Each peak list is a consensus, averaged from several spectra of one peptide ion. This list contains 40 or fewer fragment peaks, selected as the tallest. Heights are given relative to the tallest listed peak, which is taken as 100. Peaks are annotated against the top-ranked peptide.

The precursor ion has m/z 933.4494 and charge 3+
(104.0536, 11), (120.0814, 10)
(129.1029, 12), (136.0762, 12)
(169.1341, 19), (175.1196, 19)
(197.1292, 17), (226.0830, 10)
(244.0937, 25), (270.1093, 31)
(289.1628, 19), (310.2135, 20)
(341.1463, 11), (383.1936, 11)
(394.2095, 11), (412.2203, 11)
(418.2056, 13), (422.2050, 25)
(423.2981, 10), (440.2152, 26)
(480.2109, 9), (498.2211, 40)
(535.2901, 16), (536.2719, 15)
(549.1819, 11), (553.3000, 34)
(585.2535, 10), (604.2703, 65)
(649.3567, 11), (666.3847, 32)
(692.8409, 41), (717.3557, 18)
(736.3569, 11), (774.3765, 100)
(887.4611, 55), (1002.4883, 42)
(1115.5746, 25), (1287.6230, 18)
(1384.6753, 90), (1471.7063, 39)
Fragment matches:
175.1196	y1 +R
289.1628	y2 +N
418.2056	y3 +E
604.2703	y5 +GE
717.3557	y6 +I
774.3765	y7 +G
887.4611	y8 +I
1002.4883	y9 +D
1115.5746	y10 +L
1287.6230	y12 +GD
1384.6753	y13 +P
692.8409	y13^2+
1471.7063	y14 +S
736.3569	y14^2+
244.0937	b2 +EN
341.1463	b3 +P
440.2152	b4 +V
553.3000	b5 +L
666.3847	b6 +I
226.0830	b2-H2O
422.2050	b4-H2O
535.2901	b5-H2O
536.2719	b5-NH3
649.3567	b6-NH3
412.2203	a4
169.1341	int. PV-CO
197.1292	int. PV
270.1093	int. PGD
310.2135	int. PVL
383.1936	int. PGDL
423.2981	int. PVLI
498.2211	int. PGDLD
104.0536	Imm-M
Suggested sequence: ENPVLIMGDMNISPGDLDIGIGEENR
Chance of being right: 99%
Alternatives: nothing close
Intensity explained: 92%
Order not fixed by the main ion series: E1-N2, M7-I12, G15-D16, G22-E23

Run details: The analysed material came from Escherichia coli. The experiment used HCD for fragmentation.